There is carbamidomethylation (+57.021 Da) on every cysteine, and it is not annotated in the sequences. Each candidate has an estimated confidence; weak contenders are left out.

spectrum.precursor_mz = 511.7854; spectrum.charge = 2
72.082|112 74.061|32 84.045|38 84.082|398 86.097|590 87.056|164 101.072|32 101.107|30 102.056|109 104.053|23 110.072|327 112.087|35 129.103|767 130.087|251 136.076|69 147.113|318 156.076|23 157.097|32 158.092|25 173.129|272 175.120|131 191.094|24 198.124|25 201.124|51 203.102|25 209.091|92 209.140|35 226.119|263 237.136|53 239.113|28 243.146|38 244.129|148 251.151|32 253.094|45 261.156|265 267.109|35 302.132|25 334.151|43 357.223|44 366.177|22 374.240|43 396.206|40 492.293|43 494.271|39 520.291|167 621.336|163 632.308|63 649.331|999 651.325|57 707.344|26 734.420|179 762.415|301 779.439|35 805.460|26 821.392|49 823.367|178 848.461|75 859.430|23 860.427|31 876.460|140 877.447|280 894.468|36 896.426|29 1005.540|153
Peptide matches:
* RLSYEINK (confidence 99%)
Calculated monoisotopic mass: 1021.5556 Da; Precursor error: +0.6 ppm; Share of listed intensity explained: 70%; Cleavages seen: 5 of 7; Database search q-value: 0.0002; Protein's organism: Streptomyces rimosus; Measured neutral mass: 1021.556 Da; Order not shown by the fragments: R1-S3
Fragment assignments: 84.045 E-H2O immonium, 84.082 K-NH3 immonium, 86.097 L/I immonium, 87.056 N immonium, 101.107 K immonium, 102.056 E immonium, 112.087 R-NH3 immonium, 129.103 y1-H2O, 130.087 y1-NH3, 136.076 Y immonium, 147.113 y1, 173.129 int. LS-CO, 201.124 int. LS, 243.146 y2-H2O, 244.129 y2-NH3, 261.156 y2, 357.223 b3, 374.240 y3, 492.293 a4, 520.291 b4, 621.336 a5, 632.308 b5-NH3, 649.331 b5, 734.420 a6, 762.415 b6, 848.461 a7, 859.430 b7-NH3, 876.460 b7

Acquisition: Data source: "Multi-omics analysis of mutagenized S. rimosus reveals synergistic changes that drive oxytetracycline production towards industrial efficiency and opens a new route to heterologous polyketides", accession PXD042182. Source organism: Streptomyces rimosus subsp. rimosus. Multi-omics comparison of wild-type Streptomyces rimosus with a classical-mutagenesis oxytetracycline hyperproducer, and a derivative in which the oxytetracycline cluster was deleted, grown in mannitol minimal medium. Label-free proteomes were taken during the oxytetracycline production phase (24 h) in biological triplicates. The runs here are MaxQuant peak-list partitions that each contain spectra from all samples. Sample conditions: material: cells. The enzyme used for digestion was trypsin. MS instrument: Q Exactive HF. The peak lists were processed by MaxQuant, which moves fragments of known charge to their 1+ m/z.